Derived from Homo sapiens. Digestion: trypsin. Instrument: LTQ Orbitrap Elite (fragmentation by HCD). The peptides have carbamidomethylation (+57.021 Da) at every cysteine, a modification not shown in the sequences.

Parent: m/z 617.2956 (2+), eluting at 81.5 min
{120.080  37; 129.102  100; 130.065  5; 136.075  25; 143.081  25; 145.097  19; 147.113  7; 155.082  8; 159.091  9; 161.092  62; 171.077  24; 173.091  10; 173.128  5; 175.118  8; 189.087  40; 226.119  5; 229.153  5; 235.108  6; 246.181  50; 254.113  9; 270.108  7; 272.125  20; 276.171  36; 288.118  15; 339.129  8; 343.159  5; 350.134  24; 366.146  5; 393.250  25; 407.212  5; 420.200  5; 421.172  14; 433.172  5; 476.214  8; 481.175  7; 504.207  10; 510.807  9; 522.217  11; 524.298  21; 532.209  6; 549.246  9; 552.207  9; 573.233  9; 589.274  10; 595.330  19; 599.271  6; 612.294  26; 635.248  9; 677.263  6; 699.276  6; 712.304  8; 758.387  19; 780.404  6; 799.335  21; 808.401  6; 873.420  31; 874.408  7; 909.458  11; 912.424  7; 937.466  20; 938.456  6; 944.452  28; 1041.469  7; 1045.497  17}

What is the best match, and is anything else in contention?
TSTADYAMFKV - almost certain, 99%

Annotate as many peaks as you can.
246.181: y2, 393.250: y3, 524.298: y4, 595.330: y5, 758.387: y6, 873.420: y7, 944.452: y8, 1045.497: y9, 189.087: b2, 229.153: y2-NH3, 171.077: b2-H2O, 272.125: b3-H2O, 343.159: b4-H2O, 161.092: a2, 145.097: internal TA-CO, 155.082: internal TA-H2O, 173.091: internal TA, 235.108: internal YA, 270.108: internal TAD-H2O, 276.171: internal FK, 288.118: internal TAD, 350.134: internal ADY, 366.146: internal YAM, 407.212: internal MFK, 421.172: internal ADYA, 481.175: internal DYAM, 120.080: imm. F, 136.075: imm. Y

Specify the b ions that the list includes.
b2.

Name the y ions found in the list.
y2, y3, y4, y5, y6, y7, y8 and y9.

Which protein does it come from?
Fibrinogen gamma chain (FGG, P02679), residues 283 to 293.